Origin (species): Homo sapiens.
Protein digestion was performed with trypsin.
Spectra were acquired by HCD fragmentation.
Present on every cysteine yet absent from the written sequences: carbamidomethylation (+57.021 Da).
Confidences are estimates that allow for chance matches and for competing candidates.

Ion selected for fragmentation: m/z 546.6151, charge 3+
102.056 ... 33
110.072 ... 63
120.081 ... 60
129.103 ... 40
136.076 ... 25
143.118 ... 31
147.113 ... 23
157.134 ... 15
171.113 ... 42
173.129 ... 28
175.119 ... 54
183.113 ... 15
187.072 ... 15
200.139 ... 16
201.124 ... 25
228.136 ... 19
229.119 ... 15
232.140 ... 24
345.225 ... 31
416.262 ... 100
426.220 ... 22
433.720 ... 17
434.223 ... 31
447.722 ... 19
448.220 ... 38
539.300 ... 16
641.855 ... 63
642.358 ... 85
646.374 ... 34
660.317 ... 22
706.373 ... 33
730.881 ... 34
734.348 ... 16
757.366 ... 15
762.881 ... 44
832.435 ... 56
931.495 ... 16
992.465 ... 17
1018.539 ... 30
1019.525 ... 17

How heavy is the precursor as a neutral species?
From (m/z − 1.00728) × 3 we get 1636.823 Da.

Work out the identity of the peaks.
y1 +R: 175.119
y2 +G: 232.140
y3 +I: 345.225
y4 +A: 416.262
y6 +VM: 646.374
y8 +GE: 832.435
y9 +V: 931.495
y10 +S: 1018.539
y15 2+: 762.881
b2 +IG: 171.113
b10: 992.465
y15-CH4SO 2+: 730.881
a2: 143.118
immonium E: 102.056

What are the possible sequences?
1. IGSSM[Oxidation]KSVGEVMAIGR, probability 99%